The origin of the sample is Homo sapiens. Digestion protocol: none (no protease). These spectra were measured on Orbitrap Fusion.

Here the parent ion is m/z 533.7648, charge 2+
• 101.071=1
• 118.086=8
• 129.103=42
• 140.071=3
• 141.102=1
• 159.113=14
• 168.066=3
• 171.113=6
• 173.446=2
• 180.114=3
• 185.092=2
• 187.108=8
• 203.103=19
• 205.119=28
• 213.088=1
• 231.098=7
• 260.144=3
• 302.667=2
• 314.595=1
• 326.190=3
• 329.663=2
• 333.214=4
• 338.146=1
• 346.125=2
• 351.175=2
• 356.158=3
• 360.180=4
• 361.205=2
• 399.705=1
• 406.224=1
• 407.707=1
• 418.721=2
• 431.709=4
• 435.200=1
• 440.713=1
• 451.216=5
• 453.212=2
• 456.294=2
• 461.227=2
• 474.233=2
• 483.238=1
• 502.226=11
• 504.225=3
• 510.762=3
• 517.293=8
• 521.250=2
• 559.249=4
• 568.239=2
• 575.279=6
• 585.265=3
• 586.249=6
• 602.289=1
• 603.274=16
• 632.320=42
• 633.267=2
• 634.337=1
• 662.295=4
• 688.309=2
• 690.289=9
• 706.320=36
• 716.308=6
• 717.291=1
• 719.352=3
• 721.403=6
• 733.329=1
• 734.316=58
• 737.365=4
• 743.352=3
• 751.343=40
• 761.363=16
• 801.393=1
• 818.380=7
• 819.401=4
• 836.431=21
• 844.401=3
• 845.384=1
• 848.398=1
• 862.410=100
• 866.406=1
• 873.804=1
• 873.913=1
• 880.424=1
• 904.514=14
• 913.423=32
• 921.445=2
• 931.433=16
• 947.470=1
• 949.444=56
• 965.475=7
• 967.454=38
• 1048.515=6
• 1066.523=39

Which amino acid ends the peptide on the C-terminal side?
The residue is valine (V).

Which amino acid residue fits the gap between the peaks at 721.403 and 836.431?
A difference of 115.028 is observed; it matches aspartate (D), residue mass 115.027.

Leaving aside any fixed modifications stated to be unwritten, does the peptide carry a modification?
The answer is no.

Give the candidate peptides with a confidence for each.
* TEDRTMKSV	99%

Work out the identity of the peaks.
118.086 = y1, 187.108 = y2-H2O, 203.103 = a2, 205.119 = y2, 213.088 = b2-H2O, 231.098 = b2, 260.144 = internal-MK, 333.214 = y3, 346.125 = b3, 361.205 = y6^2, 418.721 = y7^2, 431.709 = b7^2, 474.233 = y8-H2O^2, 483.238 = y8^2, 502.226 = b4, 504.225 = internal-DRTM, 517.293 = internal-RTMK, 575.279 = a5, 585.265 = b5-H2O, 586.249 = b5-NH3, 603.274 = b5, 706.320 = a6, 716.308 = b6-H2O, 717.291 = b6-NH3, 721.403 = y6, 734.316 = b6, 819.401 = y7-NH3, 836.431 = y7, 844.401 = b7-H2O, 845.384 = b7-NH3, 862.410 = b7, 921.445 = a8, 931.433 = b8-H2O, 947.470 = y8-H2O, 949.444 = b8, 965.475 = y8, 1066.523 = precursor

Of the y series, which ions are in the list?
y1, y2, y3, y6, y7 and y8.

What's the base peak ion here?
Peak at m/z 862.410, assigned b7: the first 7 residues (TEDRTMK), charge 1+.

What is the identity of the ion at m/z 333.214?
Ion: y3. m/z: 333.214. Corresponds to the last 3 residues (KSV), charge 1+.

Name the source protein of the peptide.
Splicing factor 3B subunit 1 (SF3B1, O75533), residues 448 to 456.